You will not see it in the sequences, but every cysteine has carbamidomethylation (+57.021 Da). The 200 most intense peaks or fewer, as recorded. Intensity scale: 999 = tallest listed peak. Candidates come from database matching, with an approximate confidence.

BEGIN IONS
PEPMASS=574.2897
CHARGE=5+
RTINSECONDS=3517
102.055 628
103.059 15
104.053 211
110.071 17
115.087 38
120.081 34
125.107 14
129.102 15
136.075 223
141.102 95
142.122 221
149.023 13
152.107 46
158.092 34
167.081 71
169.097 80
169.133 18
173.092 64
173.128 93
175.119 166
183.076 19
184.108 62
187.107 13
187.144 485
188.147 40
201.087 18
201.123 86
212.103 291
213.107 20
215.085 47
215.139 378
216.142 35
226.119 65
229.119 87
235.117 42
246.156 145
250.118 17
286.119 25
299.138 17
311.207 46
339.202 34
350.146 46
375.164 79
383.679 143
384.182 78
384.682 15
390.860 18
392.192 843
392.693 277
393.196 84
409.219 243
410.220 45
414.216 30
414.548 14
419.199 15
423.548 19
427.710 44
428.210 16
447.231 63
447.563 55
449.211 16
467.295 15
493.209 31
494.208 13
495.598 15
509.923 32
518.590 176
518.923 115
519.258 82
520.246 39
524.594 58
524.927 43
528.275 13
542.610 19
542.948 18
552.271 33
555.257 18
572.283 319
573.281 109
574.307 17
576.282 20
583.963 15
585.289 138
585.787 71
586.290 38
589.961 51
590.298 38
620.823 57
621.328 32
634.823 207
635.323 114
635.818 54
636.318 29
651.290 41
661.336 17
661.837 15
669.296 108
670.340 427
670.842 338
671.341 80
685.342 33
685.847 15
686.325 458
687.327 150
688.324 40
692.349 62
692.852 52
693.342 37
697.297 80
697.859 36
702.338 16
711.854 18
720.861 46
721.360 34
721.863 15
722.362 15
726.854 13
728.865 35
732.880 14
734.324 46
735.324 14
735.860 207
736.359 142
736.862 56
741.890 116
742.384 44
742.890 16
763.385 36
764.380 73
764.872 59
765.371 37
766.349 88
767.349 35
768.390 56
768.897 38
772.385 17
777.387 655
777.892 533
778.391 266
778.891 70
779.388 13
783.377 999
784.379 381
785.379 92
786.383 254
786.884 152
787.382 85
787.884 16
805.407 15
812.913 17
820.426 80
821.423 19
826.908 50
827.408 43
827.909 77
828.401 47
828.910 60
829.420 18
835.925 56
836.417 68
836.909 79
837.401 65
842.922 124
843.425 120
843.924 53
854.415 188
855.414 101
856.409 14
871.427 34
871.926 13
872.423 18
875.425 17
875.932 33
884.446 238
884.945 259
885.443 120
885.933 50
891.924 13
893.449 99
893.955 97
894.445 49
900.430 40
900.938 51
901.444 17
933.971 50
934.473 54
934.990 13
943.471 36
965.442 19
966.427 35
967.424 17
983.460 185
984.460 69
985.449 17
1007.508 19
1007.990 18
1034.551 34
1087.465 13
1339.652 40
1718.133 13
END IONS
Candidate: ITPAGLKESHPHDVAMTVEAPNYYAR (confident, 99%)
PTMs: none
Theoretical neutral mass: 2866.4072 Da
Cleavages seen: 13 of 25
Neutral mass: 2866.412 Da
Explained peaks: 102.055 imm E, 103.059 imm E iso1, 104.053 imm M, 110.071 imm H, 136.075 imm Y, 141.102 internal PA-CO, 158.092 y1-NH3, 169.097 internal PA, 173.092 internal EA-CO, 173.128 internal TV-CO, 175.119 y1, 183.076 internal EA-H2O, 184.108 internal PN-CO, 187.144 a2, 188.147 a2 iso1, 201.087 internal EA, 201.123 internal TV, 212.103 internal PN, 213.107 internal PN iso1, 215.139 b2, 216.142 b2 iso1, 226.119 internal PAG, 229.119 internal VE, 235.117 internal HP, 246.156 y2, 339.202 internal PAGL, 350.146 internal PHD, 375.164 internal PNY, 383.679 y6-NH3(2+), 384.182 y6-NH3(2+) iso1, 384.682 y6-NH3(2+) iso2, 392.192 y6(2+), 392.693 y6(2+) iso1, 393.196 y6(2+) iso2, 409.219 y3, 410.220 y3 iso1, 419.199 y7-NH3(2+), 427.710 y7(2+), 428.210 y7(2+) iso1, 449.211 internal PHDV, 467.295 internal PAGLK, 555.257 y4-NH3, 572.283 y4, 573.281 y4 iso1, 651.290 internal PHDVAM, 669.296 y5-NH3, 686.325 y5, 687.327 y5 iso1, 688.324 y5 iso2, 692.349 b13(2+), 692.852 b13(2+) iso1, 732.880 b14-H2O(2+), 741.890 b14(2+), 766.349 y6-NH3, 767.349 y6-NH3 iso1, 783.377 y6, 784.379 y6 iso1, 785.379 y6 iso2, 842.922 b16(2+), 843.425 b16(2+) iso1, 843.924 b16(2+) iso2, 854.415 y7, 855.414 y7 iso1, 884.446 b17-H2O(2+), 884.945 b17-H2O(2+) iso1, 885.443 b17-H2O(2+) iso2, 893.449 b17(2+), 893.955 b17(2+) iso1, 933.971 b18-H2O(2+), 934.473 b18-H2O(2+) iso1, 965.442 y8-H2O, 966.427 y8-NH3, 967.424 y8-NH3 iso1, 983.460 y8, 984.460 y8 iso1, 1007.508 b19(2+)

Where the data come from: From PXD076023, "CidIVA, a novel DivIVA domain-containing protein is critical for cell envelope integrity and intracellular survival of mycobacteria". Recorded for this sample: organism: Mycobacterium smegmatis; material: cell lysate immunoprecipitate; treatment: anti-FLAG pull-down; time: 12 h growth. The digesting enzyme was trypsin. Acquisition details: instrument orbitrap, fragmentation HCD.